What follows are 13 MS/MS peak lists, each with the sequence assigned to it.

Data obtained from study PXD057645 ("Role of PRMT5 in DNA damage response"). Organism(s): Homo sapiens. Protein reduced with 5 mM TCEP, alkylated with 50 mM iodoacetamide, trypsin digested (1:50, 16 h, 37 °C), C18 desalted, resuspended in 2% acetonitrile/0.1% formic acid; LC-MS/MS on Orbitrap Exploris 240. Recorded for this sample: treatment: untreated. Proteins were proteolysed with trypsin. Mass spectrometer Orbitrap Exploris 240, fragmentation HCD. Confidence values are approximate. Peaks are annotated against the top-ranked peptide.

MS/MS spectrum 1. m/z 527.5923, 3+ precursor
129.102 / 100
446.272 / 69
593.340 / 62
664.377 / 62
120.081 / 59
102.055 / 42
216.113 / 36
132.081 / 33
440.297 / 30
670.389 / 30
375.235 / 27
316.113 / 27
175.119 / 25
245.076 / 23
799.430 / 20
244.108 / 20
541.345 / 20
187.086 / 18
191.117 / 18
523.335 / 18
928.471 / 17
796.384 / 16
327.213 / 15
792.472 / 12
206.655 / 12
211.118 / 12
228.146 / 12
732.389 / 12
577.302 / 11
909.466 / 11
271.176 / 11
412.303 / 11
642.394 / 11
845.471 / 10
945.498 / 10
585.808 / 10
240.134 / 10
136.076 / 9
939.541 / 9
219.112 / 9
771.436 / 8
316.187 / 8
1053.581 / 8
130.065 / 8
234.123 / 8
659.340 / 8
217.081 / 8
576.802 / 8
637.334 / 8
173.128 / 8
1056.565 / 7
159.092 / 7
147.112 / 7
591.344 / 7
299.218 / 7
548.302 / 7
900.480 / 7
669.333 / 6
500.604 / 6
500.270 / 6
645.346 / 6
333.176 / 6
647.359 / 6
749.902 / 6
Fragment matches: y1 at 147.112 | y3 at 333.176 | y5 at 548.302 | y7 at 796.384 | y8 at 909.466 | y12++ at 669.333 | b2 at 244.108 | y1-H2O at 129.102 | y7-CH4SO at 732.389 | y8-CH4SO at 845.471 | y12-CH4SO++ at 637.334 | a2 at 216.113 | Imm-E at 102.055 | Imm-W at 159.092
Best match: GWDEALLTM(+15.99)SKGEK - fairly confident
Explained intensity: 25%
Backbone bonds with an ion: 6 of 13
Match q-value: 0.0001
From protein: Peptidyl-prolyl cis-trans isomerase FKBP3 (FKBP3, Q00688)
Position in protein: 174-187
Observed mass: 1579.755 Da

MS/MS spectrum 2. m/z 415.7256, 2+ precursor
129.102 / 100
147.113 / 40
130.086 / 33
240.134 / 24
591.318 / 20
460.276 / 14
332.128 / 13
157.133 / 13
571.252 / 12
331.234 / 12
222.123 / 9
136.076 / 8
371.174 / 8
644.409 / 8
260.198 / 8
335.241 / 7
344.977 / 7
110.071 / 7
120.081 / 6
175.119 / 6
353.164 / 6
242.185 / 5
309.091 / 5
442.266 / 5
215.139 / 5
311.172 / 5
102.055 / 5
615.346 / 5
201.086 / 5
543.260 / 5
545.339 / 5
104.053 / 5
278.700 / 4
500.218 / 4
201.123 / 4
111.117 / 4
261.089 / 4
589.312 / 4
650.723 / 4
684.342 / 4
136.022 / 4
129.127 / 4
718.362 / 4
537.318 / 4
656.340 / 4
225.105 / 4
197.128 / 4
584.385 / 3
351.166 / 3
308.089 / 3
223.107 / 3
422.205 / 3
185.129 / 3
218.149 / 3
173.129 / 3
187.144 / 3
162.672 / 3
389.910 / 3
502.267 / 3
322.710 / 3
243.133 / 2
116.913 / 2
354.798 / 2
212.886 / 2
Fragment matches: y1 at 147.113 | y2 at 260.198 | y3 at 331.234 | y4 at 460.276 | y5 at 591.318 | b2 at 240.134 | b3 at 371.174 | b4 at 500.218 | b5 at 571.252 | b6 at 684.342 | y1-H2O at 129.102 | y1-NH3 at 130.086 | y2-H2O at 242.185 | y4-H2O at 442.266 | b2-H2O at 222.123 | b2-NH3 at 223.107 | b3-H2O at 353.164 | a5 at 543.260 | a6 at 656.340 | int. MEA at 332.128 | Imm-E at 102.055 | Imm-M at 104.053
Best match: (-17.03)-QKMEAIK - confident
Explained intensity: 65%
Backbone bonds with an ion: 5 of 6
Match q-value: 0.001
From protein: KRR1 small subunit processome component homolog (KRR1, Q13601)
Position in protein: 297-303
Observed mass: 829.437 Da

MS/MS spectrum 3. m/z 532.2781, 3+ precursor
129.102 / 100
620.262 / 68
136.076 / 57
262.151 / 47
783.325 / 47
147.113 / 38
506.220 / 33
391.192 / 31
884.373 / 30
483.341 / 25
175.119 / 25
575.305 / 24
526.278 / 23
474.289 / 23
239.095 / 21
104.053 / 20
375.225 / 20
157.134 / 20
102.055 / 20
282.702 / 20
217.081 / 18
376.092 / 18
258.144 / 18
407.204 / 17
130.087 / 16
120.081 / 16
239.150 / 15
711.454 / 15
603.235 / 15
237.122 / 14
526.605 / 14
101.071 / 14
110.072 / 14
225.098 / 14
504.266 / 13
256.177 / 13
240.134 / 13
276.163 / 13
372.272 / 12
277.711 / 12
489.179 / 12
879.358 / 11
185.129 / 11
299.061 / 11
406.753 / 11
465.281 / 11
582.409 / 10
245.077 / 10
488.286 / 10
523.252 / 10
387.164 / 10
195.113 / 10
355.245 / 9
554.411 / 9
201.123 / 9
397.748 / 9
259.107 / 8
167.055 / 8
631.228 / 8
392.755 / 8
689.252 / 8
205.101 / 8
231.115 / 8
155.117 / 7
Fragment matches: y1 at 175.119 | y2 at 262.151 | y3 at 391.192 | y4 at 506.220 | y5 at 620.262 | y6 at 783.325 | y7 at 884.373 | b2 at 256.177 | b3 at 355.245 | b4 at 483.341 | b5 at 582.409 | b6 at 711.454 | b7++ at 406.753 | b8++ at 488.286 | y5-NH3 at 603.235 | b2-NH3 at 239.150 | b2-NH3++ at 120.081 | b5-H2O++ at 282.702 | b7-H2O++ at 397.748 | a5 at 554.411 | parent-H2O+++ at 526.278 | parent-NH3+++ at 526.605 | int. ES at 217.081 | int. DE at 245.077 | Imm-E at 102.055 | Imm-Y at 136.076
Best match: VRVKVETYNDESR - confident
Explained intensity: 50%
Backbone bonds with an ion: 11 of 12
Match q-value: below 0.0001
From protein: Replication protein A 70 kDa DNA-binding subunit (RPA1, P27694)
Position in protein: 574-586
Observed mass: 1593.812 Da

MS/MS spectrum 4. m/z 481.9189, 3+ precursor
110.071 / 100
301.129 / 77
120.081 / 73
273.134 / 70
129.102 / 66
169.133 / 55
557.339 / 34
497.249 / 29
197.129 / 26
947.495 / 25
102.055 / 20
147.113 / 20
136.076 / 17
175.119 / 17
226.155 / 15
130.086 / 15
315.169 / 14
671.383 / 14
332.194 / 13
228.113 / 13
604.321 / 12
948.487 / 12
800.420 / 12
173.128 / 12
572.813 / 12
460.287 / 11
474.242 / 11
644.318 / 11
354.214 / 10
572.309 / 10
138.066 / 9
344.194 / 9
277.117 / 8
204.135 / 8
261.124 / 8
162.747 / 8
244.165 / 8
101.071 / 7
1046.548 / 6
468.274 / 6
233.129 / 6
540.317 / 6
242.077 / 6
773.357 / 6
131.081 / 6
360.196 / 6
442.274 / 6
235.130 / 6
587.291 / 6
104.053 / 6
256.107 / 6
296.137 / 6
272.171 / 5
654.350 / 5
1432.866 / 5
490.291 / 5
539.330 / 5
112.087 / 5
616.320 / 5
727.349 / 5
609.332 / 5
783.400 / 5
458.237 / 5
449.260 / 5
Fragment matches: y1 at 147.113 | y2 at 204.135 | y3 at 332.194 | y4 at 460.287 | y5 at 557.339 | y6 at 671.383 | y7 at 800.420 | y8 at 947.495 | y8++ at 474.242 | y9 at 1046.548 | y10++ at 572.309 | b2 at 301.129 | b4 at 497.249 | b5 at 644.318 | b6 at 773.357 | y1-H2O at 129.102 | y1-NH3 at 130.086 | y3-NH3 at 315.169 | y4-H2O at 442.274 | y5-NH3 at 540.317 | y6-NH3 at 654.350 | y7-NH3 at 783.400 | a2 at 273.134 | a5 at 616.320 | int. PV-CO at 169.133 | int. PV at 197.129 | int. PK at 226.155 | int. YP-CO at 233.129 | int. YP at 261.124 | int. FE at 277.117 | int. PVF at 344.194 | int. PKQ at 354.214 | Imm-Q at 101.071 | Imm-E at 102.055 | Imm-H at 110.071 | Imm-F at 120.081 | Imm-Y at 136.076 | y10++ isotope at 572.813
Best match: HYPVFENPKQGK - confident
Explained intensity: 82%
Backbone bonds with an ion: 10 of 11
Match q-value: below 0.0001
From protein: Double-stranded RNA-specific adenosine deaminase (ADAR, P55265)
Position in protein: 988-999
Observed mass: 1442.735 Da

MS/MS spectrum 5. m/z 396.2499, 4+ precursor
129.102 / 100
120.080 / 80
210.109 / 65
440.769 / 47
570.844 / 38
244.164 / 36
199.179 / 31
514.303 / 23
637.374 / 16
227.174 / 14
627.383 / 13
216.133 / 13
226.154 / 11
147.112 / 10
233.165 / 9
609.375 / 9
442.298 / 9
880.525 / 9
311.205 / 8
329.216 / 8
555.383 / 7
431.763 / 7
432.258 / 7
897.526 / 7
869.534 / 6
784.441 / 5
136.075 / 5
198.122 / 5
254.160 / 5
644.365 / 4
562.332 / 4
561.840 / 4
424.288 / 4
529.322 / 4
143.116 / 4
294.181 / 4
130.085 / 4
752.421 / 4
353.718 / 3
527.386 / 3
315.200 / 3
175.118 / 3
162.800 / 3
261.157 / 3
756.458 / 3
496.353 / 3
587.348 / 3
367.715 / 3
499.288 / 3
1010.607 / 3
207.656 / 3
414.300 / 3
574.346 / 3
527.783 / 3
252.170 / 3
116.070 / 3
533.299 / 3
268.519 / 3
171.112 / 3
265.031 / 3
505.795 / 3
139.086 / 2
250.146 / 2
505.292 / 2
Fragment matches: y1 at 147.112 | y2 at 244.164 | y3 at 315.200 | y5 at 499.288 | y5++ at 250.146 | y6 at 627.383 | y8 at 880.525 | y8++ at 440.769 | y8+++ at 294.181 | y9++ at 514.303 | y10++ at 570.844 | b2 at 216.133 | b3 at 329.216 | b4 at 442.298 | b5 at 555.383 | y1-H2O at 129.102 | y1-NH3 at 130.085 | y2-H2O at 226.154 | y8-H2O++ at 431.763 | y8-NH3++ at 432.258 | y9-NH3++ at 505.795 | y10-H2O++ at 561.840 | y10-NH3++ at 562.332 | b2-H2O at 198.122 | b3-H2O at 311.205 | b4-H2O at 424.288 | a5 at 527.386 | int. LI-CO at 199.179 | int. LI at 227.174 | int. LF-CO at 233.165 | int. PR at 254.160 | int. LF at 261.157 | int. FPRK at 529.322 | int. PRKPSA at 637.374 | Imm-F at 120.080
Best match: SKLILFPRKPSAPK - confident
Explained intensity: 77%
Backbone bonds with an ion: 10 of 13
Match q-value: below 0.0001
From protein: Large ribosomal subunit protein eL13 (RPL13, P26373)
Position in protein: 122-135
Observed mass: 1580.970 Da

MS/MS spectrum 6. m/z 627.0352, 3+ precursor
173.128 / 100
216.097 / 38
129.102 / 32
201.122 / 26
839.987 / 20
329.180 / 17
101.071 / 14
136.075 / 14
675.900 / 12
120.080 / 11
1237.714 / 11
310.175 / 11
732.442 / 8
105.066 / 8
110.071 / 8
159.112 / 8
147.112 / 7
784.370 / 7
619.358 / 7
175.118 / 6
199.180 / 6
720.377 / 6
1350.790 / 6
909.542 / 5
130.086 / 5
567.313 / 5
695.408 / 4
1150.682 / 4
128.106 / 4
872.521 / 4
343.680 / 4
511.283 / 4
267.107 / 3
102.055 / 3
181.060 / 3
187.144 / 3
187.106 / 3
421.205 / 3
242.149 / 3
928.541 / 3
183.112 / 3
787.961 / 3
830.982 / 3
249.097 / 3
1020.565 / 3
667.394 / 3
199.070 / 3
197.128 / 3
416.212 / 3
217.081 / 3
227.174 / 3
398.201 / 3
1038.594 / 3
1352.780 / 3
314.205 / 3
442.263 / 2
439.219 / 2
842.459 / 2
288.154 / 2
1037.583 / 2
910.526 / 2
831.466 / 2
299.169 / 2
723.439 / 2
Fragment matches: y1 at 147.112 | y2 at 310.175 | y3 at 439.219 | y4 at 567.313 | y5 at 695.408 | y7 at 909.542 | y9 at 1150.682 | y10 at 1237.714 | y10++ at 619.358 | y11 at 1350.790 | y11++ at 675.900 | y12++ at 732.442 | y14++ at 839.987 | b2 at 201.122 | b3 at 288.154 | b4 at 416.212 | y1-H2O at 129.102 | y1-NH3 at 130.086 | y3-H2O at 421.205 | y8-NH3 at 1020.565 | y11-NH3++ at 667.394 | y12-H2O++ at 723.439 | y13-NH3++ at 787.961 | y14-H2O++ at 830.982 | y14-NH3++ at 831.466 | b2-H2O at 183.112 | b4-H2O at 398.201 | b5-H2O at 511.283 | a2 at 173.128 | int. VS-CO at 159.112 | int. VS at 187.106 | int. II-CO at 199.180 | int. SQ at 216.097 | int. II at 227.174 | int. QI at 242.149 | int. IIS at 314.205 | int. SQI at 329.180 | int. SQII at 442.263 | Imm-Q at 101.071 | Imm-E at 102.055 | Imm-Y at 136.075
Best match: TVSQIISLQTLKKEYK - confident
Explained intensity: 81%
Backbone bonds with an ion: 12 of 15
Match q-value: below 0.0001
From protein: Ribosomal L1 domain-containing protein 1 (RSL1D1, O76021)
Position in protein: 125-140
Observed mass: 1878.084 Da

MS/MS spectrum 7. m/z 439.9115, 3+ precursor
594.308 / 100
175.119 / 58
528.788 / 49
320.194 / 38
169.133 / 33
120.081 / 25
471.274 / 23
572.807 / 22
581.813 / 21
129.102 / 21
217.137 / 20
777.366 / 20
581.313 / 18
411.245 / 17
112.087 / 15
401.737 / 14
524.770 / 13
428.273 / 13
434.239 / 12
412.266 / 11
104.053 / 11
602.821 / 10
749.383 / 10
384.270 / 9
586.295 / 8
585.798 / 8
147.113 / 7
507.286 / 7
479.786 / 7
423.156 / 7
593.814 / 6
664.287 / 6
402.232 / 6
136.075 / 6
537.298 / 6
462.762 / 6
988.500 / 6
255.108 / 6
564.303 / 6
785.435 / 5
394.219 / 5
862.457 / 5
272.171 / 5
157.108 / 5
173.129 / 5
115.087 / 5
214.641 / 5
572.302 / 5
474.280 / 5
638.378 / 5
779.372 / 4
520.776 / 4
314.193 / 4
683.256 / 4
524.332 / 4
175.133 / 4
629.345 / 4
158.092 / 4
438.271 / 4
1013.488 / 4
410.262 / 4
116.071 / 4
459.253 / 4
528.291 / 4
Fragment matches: y1 at 175.119 | y3 at 428.273 | y3++ at 214.641 | y6++ at 401.737 | y7++ at 479.786 | y7+++ at 320.194 | y8++ at 537.298 | y9++ at 602.821 | b6 at 777.366 | b9++ at 572.302 | y1-H2O at 157.108 | y1-NH3 at 158.092 | y2-NH3 at 314.193 | y3-H2O at 410.262 | y3-NH3 at 411.245 | y4-NH3 at 524.332 | y5-NH3 at 638.378 | y6-NH3 at 785.435 | y7-NH3++ at 471.274 | y8-H2O++ at 528.291 | y8-NH3++ at 528.788 | y9-H2O++ at 593.814 | y9-NH3++ at 594.308 | a2 at 217.137 | parent-NH3+++ at 434.239 | Imm-M at 104.053 | Imm-R-NH3 at 112.087 | Imm-F at 120.081
Best match: IMDRFNLPRR - confident
Explained intensity: 62%
Backbone bonds with an ion: 7 of 9
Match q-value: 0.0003
From protein: ATP-dependent RNA helicase DHX15 (DHX15, O43143)
Position in protein: 667-676
Observed mass: 1316.713 Da

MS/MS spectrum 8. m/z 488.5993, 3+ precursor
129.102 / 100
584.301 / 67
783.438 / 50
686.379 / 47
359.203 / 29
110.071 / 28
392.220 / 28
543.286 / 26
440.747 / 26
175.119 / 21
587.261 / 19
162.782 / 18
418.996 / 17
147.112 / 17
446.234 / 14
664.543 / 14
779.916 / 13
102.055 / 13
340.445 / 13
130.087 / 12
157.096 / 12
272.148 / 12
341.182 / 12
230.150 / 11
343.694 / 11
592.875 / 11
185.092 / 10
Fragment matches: y1 at 147.112 | y7 at 686.379 | y7++ at 343.694 | y8 at 783.438 | y8++ at 392.220 | y9++ at 440.747 | b2 at 230.150 | b6 at 584.301 | b7++ at 341.182 | y1-H2O at 129.102 | y1-NH3 at 130.087 | Imm-E at 102.055
Best match: TKGEPAPPPGKAGEK - fairly confident
Explained intensity: 60%
Backbone bonds with an ion: 5 of 14
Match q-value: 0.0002
From protein: Zinc finger CCCH domain-containing protein 18 (ZC3H18, Q86VM9)
Position in protein: 621-635
Observed mass: 1462.776 Da

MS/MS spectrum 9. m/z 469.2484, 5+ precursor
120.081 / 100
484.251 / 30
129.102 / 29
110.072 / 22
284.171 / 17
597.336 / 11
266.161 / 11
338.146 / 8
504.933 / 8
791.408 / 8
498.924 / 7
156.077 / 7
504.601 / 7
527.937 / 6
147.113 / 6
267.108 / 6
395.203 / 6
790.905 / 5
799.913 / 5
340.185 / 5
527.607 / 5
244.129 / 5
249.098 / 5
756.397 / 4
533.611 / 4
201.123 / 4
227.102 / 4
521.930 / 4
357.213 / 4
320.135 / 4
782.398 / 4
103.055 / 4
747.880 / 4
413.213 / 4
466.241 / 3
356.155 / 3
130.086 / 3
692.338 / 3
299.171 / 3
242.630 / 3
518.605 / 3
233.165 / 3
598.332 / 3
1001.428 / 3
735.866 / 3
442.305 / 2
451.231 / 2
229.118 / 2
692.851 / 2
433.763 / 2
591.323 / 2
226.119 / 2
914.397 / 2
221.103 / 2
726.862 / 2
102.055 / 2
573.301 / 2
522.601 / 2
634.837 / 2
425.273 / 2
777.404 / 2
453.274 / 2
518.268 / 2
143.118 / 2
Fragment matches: y1 at 147.113 | y2 at 284.171 | y3 at 413.213 | y4 at 484.251 | y4++ at 242.630 | y5 at 597.336 | y5++ at 299.171 | b2 at 244.129 | b3 at 357.213 | b13++ at 756.397 | b13+++ at 504.601 | b14++ at 799.913 | b14+++ at 533.611 | y1-H2O at 129.102 | y1-NH3 at 130.086 | y2-H2O at 266.161 | y3-H2O at 395.203 | y4-H2O at 466.241 | b2-H2O at 226.119 | b2-NH3 at 227.102 | b3-NH3 at 340.185 | b4-NH3 at 453.274 | b13-NH3++ at 747.880 | b14-H2O++ at 790.905 | int. DI-CO at 201.123 | int. DI at 229.118 | int. EH-H2O at 249.098 | int. EH at 267.108 | int. AEH-H2O at 320.135 | int. AEH at 338.146 | int. LAEH at 451.231 | Imm-E at 102.055 | Imm-H at 110.072 | Imm-F at 120.081 | b13+++ isotope at 504.933 | b14-H2O++ isotope at 791.408
Best match: KDIIKFLQEHGSDSFLAEHK - fairly confident
Explained intensity: 81%
Backbone bonds with an ion: 9 of 19
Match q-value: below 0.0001
From protein: Peptidyl-prolyl cis-trans isomerase FKBP3 (FKBP3, Q00688)
Position in protein: 23-42
Observed mass: 2341.206 Da

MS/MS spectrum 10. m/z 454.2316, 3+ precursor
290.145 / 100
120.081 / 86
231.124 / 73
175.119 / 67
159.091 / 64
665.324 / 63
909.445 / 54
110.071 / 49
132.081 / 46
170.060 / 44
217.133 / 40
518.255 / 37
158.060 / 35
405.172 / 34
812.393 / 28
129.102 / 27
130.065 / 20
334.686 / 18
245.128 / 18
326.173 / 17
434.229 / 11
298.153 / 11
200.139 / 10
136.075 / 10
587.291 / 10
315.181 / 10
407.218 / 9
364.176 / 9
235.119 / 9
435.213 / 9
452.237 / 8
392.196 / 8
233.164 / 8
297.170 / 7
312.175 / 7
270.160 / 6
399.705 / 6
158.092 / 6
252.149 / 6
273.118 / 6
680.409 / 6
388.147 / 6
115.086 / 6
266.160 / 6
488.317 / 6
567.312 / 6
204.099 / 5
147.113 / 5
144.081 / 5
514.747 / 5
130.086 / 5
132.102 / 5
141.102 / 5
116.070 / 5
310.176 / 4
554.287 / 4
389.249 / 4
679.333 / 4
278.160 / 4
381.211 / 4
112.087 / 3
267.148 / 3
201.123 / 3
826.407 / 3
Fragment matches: y1 at 175.119 | y2 at 290.145 | y3 at 405.172 | y4 at 518.255 | y5 at 665.324 | y6 at 812.393 | y7 at 909.445 | b2 at 315.181 | b2++ at 158.092 | b3 at 452.237 | y2-NH3 at 273.118 | y3-NH3 at 388.147 | y8-H2O++ at 514.747 | b2-H2O at 297.170 | b2-NH3 at 298.153 | b3-H2O at 434.229 | b3-NH3 at 435.213 | b5-NH3 at 679.333 | b6-NH3 at 826.407 | int. PF-CO at 217.133 | int. HP at 235.119 | int. PF at 245.128 | int. KH at 266.160 | int. PFF at 392.196 | Imm-H at 110.071 | Imm-R-NH3 at 112.087 | Imm-F at 120.081 | Imm-W at 159.091
Best match: WKHPFFLDDR - confident
Explained intensity: 63%
Backbone bonds with an ion: 8 of 9
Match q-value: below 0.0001
From protein: Acid ceramidase (ASAH1, Q13510)
Position in protein: 324-333
Observed mass: 1359.673 Da

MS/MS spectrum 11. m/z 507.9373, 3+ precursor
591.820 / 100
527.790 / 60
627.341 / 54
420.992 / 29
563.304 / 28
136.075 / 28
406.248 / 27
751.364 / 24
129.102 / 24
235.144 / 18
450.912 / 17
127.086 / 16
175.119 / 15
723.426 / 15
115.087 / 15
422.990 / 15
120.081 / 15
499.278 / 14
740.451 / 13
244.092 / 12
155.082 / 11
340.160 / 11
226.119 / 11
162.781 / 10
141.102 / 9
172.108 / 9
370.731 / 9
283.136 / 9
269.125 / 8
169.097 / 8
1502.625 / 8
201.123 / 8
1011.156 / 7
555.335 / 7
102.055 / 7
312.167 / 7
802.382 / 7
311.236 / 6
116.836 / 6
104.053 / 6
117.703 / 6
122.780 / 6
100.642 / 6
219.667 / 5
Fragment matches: y1 at 175.119 | y7 at 740.451 | y7++ at 370.731 | y8++ at 406.248 | y10++ at 499.278 | y11++ at 527.790 | y12++ at 563.304 | y13++ at 591.820 | y14++ at 627.341 | y15+++ at 450.912 | b4 at 269.125 | b5 at 340.160 | y5-NH3 at 555.335 | y7-NH3 at 723.426 | a5 at 312.167 | int. GP-CO at 127.086 | int. PA-CO at 141.102 | int. GP at 155.082 | int. PA at 169.097 | int. GPA at 226.119 | int. GGE at 244.092 | Imm-E at 102.055
Best match: GGGPAGAGGEAPAALRGR - fairly confident
Explained intensity: 64%
Backbone bonds with an ion: 9 of 17
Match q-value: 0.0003
From protein: Exosome complex component MTR3 (EXOSC6, Q5RKV6)
Position in protein: 78-95
Observed mass: 1520.790 Da

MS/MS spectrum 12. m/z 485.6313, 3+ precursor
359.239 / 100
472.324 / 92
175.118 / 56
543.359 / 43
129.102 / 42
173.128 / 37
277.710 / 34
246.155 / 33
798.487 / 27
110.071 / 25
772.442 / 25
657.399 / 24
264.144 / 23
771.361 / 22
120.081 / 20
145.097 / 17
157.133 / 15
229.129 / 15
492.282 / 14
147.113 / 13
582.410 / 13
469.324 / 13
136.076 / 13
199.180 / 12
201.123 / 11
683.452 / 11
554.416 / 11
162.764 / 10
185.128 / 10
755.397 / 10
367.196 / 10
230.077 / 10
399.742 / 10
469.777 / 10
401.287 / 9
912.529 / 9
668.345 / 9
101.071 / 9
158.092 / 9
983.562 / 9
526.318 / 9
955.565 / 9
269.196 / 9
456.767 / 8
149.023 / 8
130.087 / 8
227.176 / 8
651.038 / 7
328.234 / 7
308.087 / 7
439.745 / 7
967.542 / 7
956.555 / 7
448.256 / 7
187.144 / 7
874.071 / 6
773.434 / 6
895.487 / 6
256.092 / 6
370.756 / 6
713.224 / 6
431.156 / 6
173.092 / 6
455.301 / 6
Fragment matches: y1 at 175.118 | y2 at 246.155 | y3 at 359.239 | y4 at 472.324 | y5 at 543.359 | y6 at 657.399 | y7 at 772.442 | b4 at 469.324 | b5 at 582.410 | b6 at 683.452 | b7 at 798.487 | b7++ at 399.742 | b8 at 912.529 | b8++ at 456.767 | b9 at 983.562 | b9++ at 492.282 | y1-NH3 at 158.092 | y2-NH3 at 229.129 | y4-NH3 at 455.301 | y7-NH3 at 755.397 | b8-NH3 at 895.487 | b8-NH3++ at 448.256 | a5 at 554.416 | a9 at 955.565 | int. IA-CO at 157.133 | int. IA at 185.128 | int. LI-CO at 199.180 | int. LI at 227.176 | int. DN at 230.077
Best match: KRIALTDNALIAR - confident
Explained intensity: 58%
Backbone bonds with an ion: 9 of 12
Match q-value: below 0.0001
From protein: Large ribosomal subunit protein uL30 (RPL7, P18124)
Position in protein: 165-177
Observed mass: 1453.872 Da

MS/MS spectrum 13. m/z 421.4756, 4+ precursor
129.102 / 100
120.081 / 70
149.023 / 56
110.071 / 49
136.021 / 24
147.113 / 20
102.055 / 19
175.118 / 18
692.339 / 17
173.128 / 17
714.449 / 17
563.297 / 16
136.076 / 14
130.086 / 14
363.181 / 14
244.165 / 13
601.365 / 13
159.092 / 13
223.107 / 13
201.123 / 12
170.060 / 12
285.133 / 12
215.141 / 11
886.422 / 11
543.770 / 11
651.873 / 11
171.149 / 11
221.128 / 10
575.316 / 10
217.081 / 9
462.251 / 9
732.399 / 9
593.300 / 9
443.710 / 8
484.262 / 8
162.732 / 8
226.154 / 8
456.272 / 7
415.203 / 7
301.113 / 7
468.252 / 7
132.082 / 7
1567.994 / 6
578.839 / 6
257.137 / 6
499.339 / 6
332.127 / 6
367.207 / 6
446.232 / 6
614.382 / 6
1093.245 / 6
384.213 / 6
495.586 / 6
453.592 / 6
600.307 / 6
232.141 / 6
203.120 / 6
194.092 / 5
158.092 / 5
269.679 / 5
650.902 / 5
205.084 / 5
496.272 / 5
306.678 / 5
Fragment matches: y1 at 175.118 | y2 at 232.141 | y3 at 363.181 | y4 at 462.251 | y5 at 563.297 | y6 at 692.339 | y7++ at 415.203 | y8 at 886.422 | y8++ at 443.710 | y10++ at 543.770 | y11++ at 600.307 | y12+++ at 446.232 | b4 at 484.262 | b9++ at 496.272 | y1-NH3 at 158.092 | a4 at 456.272 | Imm-E at 102.055 | Imm-H at 110.071 | Imm-F at 120.081
Best match: AKFHITVGHETVMGR - confident
Explained intensity: 34%
Backbone bonds with an ion: 11 of 14
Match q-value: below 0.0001
From protein: Selenocysteine-specific elongation factor (EEFSEC, P57772)
Position in protein: 333-347
Observed mass: 1681.873 Da